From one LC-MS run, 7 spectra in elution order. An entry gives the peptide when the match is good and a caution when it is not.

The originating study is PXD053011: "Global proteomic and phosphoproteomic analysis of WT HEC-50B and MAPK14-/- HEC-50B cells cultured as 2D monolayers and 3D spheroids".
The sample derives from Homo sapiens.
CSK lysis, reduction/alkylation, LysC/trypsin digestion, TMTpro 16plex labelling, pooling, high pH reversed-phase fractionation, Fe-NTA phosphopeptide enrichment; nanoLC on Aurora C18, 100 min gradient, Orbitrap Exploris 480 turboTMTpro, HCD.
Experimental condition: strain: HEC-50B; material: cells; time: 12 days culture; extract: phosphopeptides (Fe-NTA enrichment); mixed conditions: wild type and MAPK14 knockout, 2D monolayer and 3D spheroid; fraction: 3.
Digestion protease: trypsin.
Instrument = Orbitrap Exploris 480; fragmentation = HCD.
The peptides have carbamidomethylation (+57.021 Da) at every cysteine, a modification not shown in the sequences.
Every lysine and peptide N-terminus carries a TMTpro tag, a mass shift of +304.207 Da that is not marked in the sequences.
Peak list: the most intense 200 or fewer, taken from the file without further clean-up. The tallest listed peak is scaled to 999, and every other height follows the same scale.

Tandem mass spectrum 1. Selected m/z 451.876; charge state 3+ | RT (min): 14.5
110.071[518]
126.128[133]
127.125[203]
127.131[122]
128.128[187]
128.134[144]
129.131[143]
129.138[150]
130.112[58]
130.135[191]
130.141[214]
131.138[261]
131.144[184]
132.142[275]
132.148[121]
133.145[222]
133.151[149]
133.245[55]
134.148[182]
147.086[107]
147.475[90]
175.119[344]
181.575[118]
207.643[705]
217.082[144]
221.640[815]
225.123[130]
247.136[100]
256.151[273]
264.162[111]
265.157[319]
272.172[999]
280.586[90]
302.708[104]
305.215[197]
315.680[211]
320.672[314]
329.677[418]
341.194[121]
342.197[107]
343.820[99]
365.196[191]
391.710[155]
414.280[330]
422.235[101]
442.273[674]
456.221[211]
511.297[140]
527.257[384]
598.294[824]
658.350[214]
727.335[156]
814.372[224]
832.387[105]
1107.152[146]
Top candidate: HSEAADS(ph)PR
Probability: 0.99
Theoretical neutral mass: 1352.6046 Da
Protein match: Transcription termination factor 2 (TTF2, Q9UNY4)
Position in protein: 902-910
Precursor neutral mass: 1352.606 Da
Matched peaks: 175.119 y1, 272.172 y2, 442.273 b1, 221.640 b1^2, 265.157 b2^2, 658.350 b3, 329.677 b3^2, 365.196 b4^2, 341.194 y3-H3PO4, 456.221 y4-H3PO4, 527.257 y5-H3PO4, 598.294 y6-H3PO4, 727.335 y7-H3PO4, 814.372 y8-H3PO4, 511.297 b2-H2O, 256.151 b2-H2O^2, 320.672 b3-H2O^2, 391.710 b5-H2O^2, 414.280 a1, 217.082 internal SE, 110.071 Imm-H, 305.215 cleaved tag, 126.128 reporter, 127.125 reporter, 127.131 reporter, 128.128 reporter, 128.134 reporter, 129.131 reporter, 129.138 reporter, 130.135 reporter, 130.141 reporter, 131.138 reporter, 131.144 reporter, 132.142 reporter, 132.148 reporter, 133.145 reporter, 133.151 reporter, 134.148 reporter

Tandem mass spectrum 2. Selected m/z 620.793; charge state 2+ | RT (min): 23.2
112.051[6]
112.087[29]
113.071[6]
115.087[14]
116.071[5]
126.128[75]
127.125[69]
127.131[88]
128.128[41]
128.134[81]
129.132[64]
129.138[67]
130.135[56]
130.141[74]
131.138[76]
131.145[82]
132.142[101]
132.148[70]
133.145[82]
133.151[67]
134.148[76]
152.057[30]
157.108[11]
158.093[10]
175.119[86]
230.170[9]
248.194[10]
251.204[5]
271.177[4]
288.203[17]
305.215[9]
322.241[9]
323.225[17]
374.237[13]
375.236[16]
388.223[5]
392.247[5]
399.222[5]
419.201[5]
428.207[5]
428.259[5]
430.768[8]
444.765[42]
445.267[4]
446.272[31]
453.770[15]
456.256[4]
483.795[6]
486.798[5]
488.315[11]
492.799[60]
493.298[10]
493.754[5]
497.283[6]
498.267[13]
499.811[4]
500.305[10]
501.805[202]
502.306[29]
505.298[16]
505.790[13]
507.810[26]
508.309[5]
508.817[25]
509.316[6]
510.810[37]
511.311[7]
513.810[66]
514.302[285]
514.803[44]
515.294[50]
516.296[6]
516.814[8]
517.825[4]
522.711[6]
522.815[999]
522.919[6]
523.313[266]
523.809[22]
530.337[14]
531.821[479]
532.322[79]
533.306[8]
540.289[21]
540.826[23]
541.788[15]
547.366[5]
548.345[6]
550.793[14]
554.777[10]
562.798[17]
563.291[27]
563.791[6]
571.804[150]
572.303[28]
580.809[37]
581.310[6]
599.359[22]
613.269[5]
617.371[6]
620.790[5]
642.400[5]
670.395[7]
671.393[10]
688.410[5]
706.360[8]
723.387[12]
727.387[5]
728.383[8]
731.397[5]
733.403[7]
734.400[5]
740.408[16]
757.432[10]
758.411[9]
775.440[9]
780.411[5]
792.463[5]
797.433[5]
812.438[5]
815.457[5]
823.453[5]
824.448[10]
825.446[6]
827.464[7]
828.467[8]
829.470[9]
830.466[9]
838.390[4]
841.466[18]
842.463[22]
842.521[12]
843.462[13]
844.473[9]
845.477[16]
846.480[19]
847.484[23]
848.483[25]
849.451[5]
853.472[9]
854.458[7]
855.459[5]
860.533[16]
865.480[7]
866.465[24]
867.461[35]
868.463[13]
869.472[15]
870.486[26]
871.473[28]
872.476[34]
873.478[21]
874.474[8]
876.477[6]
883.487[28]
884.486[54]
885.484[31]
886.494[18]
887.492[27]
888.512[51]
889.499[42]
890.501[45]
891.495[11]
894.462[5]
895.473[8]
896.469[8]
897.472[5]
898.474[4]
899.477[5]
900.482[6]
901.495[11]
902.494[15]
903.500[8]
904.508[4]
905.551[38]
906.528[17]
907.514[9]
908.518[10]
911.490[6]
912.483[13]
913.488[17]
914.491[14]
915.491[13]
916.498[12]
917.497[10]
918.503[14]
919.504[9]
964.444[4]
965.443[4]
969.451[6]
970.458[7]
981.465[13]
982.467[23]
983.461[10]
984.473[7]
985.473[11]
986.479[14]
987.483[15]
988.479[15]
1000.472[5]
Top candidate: S(ph)RS(ph)ASLR
Probability: 0.90
Theoretical neutral mass: 1239.5699 Da
Protein match: Serine/arginine-rich splicing factor 7 (SRSF7, Q16629)
Position in protein: 171-177
Precursor neutral mass: 1239.571 Da
Matched peaks: 175.119 y1, 288.203 y2, 375.236 y3, 446.272 y4, 613.269 y5, 157.108 y1-H2O, 158.093 y1-NH3, 271.177 y2-NH3, 428.259 y4-H2O, 515.294 y5-H3PO4, 671.393 y6-H3PO4, 530.337 b2-H3PO4, 428.207 b5-H3PO4^2, 571.804 prec-H3PO4^2, 620.790 prec^2, 112.087 Imm-R-NH3, 305.215 cleaved tag, 126.128 reporter, 127.125 reporter, 127.131 reporter, 128.128 reporter, 128.134 reporter, 129.132 reporter, 129.138 reporter, 130.135 reporter, 130.141 reporter, 131.138 reporter, 131.145 reporter, 132.142 reporter, 132.148 reporter, 133.145 reporter, 133.151 reporter, 134.148 reporter, 516.296 y5-H3PO4 iso1, 572.303 prec-H3PO4^2 iso1

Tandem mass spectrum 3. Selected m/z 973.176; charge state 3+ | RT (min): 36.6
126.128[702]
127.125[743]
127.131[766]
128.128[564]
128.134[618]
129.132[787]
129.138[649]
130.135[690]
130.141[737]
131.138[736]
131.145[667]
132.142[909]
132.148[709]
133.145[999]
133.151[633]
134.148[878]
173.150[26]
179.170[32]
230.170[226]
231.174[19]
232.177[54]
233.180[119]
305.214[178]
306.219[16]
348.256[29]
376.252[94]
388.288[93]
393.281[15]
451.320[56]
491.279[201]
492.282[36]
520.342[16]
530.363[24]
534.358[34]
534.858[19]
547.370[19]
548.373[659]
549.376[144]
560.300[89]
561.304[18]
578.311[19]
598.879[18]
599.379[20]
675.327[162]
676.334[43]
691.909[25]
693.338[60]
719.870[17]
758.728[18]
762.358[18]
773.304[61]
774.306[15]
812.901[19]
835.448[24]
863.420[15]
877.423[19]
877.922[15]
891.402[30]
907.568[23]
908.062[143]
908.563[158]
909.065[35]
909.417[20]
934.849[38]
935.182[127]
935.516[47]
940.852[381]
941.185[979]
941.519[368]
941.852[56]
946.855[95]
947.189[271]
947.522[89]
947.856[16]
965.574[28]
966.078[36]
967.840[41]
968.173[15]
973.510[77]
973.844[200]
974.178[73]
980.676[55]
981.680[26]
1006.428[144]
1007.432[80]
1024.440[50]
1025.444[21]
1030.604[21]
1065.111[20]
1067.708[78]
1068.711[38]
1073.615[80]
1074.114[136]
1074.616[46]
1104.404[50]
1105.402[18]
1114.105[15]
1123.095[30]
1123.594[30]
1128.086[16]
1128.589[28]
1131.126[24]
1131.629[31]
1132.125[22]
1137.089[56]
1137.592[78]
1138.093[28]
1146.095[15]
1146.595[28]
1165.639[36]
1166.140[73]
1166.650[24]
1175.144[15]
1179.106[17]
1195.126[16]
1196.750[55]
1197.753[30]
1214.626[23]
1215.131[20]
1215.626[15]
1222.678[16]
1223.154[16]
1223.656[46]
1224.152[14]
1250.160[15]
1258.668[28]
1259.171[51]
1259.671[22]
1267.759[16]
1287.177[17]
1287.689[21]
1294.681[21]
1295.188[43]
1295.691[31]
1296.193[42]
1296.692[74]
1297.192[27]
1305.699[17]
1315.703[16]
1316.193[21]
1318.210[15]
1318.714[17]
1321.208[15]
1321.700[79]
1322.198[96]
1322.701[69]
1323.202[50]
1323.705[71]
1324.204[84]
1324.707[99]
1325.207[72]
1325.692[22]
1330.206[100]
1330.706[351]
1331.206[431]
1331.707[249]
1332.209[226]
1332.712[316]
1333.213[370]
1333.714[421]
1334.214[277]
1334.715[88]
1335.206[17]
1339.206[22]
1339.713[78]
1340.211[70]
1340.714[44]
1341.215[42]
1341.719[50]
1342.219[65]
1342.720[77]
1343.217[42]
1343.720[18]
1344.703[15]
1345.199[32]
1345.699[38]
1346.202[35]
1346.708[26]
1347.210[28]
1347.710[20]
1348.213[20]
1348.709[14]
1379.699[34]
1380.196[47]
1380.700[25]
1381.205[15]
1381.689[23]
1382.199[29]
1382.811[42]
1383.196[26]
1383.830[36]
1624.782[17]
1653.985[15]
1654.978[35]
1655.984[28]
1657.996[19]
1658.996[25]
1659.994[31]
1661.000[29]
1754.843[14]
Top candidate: unidentified
Precursor neutral mass: 2916.506 Da

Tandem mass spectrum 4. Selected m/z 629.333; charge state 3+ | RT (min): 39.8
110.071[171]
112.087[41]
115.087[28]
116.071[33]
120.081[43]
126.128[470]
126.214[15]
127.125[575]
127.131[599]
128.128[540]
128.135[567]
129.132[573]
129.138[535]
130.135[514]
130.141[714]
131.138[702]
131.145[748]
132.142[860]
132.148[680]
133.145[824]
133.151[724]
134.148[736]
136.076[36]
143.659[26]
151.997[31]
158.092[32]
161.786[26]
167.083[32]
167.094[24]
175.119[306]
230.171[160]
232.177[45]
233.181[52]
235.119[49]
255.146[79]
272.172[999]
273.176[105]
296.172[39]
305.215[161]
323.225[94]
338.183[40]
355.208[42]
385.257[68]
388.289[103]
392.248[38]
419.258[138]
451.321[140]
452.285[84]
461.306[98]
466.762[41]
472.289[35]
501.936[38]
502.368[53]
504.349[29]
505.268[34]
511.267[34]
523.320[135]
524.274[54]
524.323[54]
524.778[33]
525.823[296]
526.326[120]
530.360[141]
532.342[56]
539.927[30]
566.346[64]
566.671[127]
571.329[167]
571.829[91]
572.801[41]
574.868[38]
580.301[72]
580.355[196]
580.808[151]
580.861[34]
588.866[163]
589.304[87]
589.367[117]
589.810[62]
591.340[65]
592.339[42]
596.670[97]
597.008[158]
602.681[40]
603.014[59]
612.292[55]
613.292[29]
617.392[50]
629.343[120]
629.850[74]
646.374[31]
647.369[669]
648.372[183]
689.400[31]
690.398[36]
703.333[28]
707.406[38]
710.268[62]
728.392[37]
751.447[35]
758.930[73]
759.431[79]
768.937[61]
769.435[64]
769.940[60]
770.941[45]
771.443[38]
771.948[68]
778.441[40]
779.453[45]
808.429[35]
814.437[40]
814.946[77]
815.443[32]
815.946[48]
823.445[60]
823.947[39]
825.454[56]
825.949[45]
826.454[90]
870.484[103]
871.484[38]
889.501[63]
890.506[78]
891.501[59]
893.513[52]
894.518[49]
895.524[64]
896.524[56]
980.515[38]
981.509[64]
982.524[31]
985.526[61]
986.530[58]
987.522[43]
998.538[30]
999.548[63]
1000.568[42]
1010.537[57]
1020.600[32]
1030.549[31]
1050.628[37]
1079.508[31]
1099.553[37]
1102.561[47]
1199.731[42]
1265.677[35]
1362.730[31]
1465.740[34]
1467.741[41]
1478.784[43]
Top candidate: NIDPKPCT(ph)PR
Probability: 0.90
Theoretical neutral mass: 1884.9778 Da
Protein match: DAZ-associated protein 1 (DAZAP1, Q96EP5)
Position in protein: 79-88
Precursor neutral mass: 1884.977 Da
Matched peaks: 175.119 y1, 272.172 y2, 710.268 y5, 1467.741 y9, 419.258 b1, 532.342 b2, 647.369 b3, 588.866 b5^2, 158.092 y1-NH3, 255.146 y2-NH3, 355.208 y3-H3PO4, 612.292 y5-H3PO4, 571.329 y7-H3PO4^2, 580.355 b5-NH3^2, 758.930 b8-H3PO4^2, 504.349 a2, 596.670 prec-H3PO4^3, 690.398 internal KPC, 112.087 Imm-R-NH3, 305.215 cleaved tag, 126.128 reporter, 127.125 reporter, 127.131 reporter, 128.128 reporter, 128.135 reporter, 129.132 reporter, 129.138 reporter, 130.135 reporter, 130.141 reporter, 131.138 reporter, 131.145 reporter, 132.142 reporter, 132.148 reporter, 133.145 reporter, 133.151 reporter, 134.148 reporter, 273.176 y2 iso1, 571.829 y7-H3PO4^2 iso1, 580.861 b5-NH3^2 iso1, 589.367 b5^2 iso1, 597.008 prec-H3PO4^3 iso1, 613.292 y5-H3PO4 iso1, 648.372 b3 iso1, 759.431 b8-H3PO4^2 iso1

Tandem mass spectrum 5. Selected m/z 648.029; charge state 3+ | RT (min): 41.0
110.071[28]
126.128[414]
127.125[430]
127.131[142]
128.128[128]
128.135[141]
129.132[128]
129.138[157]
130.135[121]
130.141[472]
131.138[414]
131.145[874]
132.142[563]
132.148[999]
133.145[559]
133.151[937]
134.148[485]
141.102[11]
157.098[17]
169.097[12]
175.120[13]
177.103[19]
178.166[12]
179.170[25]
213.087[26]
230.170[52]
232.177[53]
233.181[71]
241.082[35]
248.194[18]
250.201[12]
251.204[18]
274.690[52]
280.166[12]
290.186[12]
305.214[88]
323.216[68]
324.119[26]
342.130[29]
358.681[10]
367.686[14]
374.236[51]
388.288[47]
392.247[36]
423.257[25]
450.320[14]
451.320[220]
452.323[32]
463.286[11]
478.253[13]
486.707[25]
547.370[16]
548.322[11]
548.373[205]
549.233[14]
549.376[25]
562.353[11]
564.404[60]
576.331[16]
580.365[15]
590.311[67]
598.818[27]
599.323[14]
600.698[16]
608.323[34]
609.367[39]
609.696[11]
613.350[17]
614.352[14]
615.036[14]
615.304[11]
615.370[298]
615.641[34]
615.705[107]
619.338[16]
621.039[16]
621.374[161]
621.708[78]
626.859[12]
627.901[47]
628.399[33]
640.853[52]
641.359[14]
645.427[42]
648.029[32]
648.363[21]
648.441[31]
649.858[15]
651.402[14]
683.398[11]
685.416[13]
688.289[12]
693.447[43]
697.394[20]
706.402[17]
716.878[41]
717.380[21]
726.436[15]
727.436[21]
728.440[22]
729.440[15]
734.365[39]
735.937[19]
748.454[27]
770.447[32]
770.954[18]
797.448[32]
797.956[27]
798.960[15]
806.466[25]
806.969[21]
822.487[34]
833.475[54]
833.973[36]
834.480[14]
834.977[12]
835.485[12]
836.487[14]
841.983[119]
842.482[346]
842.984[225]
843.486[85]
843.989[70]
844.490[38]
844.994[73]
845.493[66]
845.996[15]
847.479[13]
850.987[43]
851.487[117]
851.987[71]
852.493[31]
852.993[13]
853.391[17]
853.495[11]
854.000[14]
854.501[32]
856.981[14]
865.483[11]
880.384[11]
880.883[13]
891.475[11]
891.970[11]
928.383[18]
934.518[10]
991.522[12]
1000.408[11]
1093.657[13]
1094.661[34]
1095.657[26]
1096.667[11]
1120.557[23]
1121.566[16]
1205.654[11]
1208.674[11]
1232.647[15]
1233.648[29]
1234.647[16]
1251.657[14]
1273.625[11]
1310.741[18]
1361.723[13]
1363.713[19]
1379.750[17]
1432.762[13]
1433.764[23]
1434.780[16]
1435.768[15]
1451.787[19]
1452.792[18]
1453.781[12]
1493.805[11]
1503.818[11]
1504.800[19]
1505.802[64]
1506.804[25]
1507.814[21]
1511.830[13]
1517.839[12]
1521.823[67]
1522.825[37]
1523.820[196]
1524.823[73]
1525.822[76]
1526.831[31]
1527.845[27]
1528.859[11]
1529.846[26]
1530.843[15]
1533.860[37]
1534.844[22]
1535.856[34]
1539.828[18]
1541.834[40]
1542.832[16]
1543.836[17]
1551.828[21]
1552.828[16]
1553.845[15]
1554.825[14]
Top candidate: S(ph)TDKEEIK
Probability: 0.65
Other contenders: ST(ph)DKEEIK, probability 0.35
Protein match: Interferon-induced protein with tetratricopeptide repeats 3 (IFIT3, O14879)
Position in protein: 392-399
Precursor neutral mass: 1941.065 Da
Matched peaks under the best match: 451.320 y1, 564.404 y2, 693.447 y3, 822.487 y4, 627.901 y5^2, 685.416 y6^2, 735.937 y7^2, 688.289 b3, 590.311 b3-H3PO4, 576.331 b5-H3PO4^2, 640.853 b6-H3PO4^2, 697.394 b7-H3PO4^2, 615.370 prec-H3PO4^3, 648.029 prec^3, 305.214 cleaved tag, 126.128 reporter, 127.125 reporter, 127.131 reporter, 128.128 reporter, 128.135 reporter, 129.132 reporter, 129.138 reporter, 130.135 reporter, 130.141 reporter, 131.138 reporter, 131.145 reporter, 132.142 reporter, 132.148 reporter, 133.145 reporter, 133.151 reporter, 134.148 reporter, 452.323 y1 iso1, 615.705 prec-H3PO4^3 iso1, 628.399 y5^2 iso1, 641.359 b6-H3PO4^2 iso1, 648.363 prec^3 iso1

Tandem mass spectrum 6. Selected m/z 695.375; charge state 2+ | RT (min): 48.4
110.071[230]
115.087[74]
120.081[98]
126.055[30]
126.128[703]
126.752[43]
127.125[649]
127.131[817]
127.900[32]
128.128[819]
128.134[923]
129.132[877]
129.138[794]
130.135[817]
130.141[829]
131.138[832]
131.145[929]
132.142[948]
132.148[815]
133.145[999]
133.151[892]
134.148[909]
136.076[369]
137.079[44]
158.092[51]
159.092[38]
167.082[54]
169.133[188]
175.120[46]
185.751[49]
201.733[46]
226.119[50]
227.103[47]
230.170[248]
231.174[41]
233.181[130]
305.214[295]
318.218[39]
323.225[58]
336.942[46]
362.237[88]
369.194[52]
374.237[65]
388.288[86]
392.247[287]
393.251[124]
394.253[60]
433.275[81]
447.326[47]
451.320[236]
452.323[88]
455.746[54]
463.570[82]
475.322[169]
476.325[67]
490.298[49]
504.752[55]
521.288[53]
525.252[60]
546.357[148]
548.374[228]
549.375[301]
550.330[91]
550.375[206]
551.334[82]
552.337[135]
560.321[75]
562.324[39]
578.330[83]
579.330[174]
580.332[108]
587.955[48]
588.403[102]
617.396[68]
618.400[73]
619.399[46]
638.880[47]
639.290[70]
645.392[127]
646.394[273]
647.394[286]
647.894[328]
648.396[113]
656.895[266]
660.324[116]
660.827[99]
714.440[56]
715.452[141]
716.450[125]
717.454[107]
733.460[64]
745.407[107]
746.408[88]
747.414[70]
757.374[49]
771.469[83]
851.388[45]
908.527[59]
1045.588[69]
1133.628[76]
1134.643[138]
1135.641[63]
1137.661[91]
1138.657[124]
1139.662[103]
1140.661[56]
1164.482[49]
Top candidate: not identified
Precursor neutral mass: 1388.735 Da

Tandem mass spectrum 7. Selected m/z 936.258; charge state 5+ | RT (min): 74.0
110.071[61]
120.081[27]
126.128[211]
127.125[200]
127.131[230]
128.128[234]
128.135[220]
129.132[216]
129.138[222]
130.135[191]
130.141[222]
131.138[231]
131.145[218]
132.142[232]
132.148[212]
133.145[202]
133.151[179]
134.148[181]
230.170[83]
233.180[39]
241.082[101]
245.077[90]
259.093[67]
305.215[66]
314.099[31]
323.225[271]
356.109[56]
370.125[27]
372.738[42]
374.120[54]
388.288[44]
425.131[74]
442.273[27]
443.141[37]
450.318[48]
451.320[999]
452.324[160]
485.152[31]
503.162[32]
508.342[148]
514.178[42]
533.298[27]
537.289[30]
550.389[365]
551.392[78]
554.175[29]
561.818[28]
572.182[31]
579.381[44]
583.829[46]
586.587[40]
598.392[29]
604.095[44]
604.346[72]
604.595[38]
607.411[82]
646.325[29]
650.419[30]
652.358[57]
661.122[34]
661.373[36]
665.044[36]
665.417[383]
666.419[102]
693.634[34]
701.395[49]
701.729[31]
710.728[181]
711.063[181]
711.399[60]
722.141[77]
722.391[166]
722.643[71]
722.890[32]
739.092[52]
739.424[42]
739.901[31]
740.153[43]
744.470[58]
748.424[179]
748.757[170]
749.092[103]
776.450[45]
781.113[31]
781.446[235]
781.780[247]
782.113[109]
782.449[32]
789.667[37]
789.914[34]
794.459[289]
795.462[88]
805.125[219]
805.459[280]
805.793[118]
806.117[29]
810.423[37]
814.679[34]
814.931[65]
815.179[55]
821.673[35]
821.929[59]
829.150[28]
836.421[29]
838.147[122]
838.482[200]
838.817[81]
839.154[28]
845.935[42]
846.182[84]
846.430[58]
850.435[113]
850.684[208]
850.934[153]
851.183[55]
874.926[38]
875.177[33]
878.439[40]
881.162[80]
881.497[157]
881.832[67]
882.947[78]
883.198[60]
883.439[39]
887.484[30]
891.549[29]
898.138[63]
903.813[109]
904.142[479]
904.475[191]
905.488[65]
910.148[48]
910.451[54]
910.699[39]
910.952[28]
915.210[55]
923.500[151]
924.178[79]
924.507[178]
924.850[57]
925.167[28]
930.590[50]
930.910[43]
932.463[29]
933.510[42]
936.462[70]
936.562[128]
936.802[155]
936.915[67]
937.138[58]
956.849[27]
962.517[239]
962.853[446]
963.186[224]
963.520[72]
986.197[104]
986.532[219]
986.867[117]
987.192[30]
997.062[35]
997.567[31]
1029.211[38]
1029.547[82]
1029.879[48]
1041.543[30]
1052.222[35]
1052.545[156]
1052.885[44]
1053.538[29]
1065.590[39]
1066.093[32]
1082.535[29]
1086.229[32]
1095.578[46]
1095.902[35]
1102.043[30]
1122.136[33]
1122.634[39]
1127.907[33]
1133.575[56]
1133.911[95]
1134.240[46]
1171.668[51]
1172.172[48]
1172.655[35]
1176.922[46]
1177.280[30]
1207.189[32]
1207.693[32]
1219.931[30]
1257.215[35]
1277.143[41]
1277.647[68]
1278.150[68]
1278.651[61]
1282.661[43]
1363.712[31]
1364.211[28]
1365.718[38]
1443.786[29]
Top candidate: no reliable match
Precursor neutral mass: 4676.254 Da